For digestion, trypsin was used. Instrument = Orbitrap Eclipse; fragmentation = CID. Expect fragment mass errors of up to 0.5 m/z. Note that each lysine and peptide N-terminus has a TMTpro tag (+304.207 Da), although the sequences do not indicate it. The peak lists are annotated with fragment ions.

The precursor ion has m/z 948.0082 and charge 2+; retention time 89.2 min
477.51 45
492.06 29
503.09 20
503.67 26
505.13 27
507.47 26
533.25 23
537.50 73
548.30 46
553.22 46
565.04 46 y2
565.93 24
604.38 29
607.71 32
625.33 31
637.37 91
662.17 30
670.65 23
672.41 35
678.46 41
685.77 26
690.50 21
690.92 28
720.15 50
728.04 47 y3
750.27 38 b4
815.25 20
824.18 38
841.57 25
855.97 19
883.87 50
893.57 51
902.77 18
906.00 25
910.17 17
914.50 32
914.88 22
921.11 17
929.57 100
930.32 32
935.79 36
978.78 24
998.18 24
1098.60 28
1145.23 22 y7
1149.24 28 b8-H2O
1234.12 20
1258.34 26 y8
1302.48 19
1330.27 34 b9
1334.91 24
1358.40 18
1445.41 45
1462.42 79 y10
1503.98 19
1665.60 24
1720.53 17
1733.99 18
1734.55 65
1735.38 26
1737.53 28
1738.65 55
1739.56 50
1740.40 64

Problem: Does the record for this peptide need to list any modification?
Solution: None to report.

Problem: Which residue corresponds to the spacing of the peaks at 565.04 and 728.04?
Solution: The distance between the peaks is 163.00, which fits the residue mass of tyrosine (Y), 163.06.

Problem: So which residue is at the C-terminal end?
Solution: Lysine, written K.

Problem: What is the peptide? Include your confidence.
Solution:
* QGFISDSQYNK (confidence 0.85)

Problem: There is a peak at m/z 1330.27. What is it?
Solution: Ion b9 is the peak at m/z 1330.27: the first 9 residues (QGFISDSQY), charge 1+.

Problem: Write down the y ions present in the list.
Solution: y2, y3, y7, y8 and y10.

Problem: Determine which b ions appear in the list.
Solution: b4 and b9.

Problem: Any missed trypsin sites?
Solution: No missed cleavages.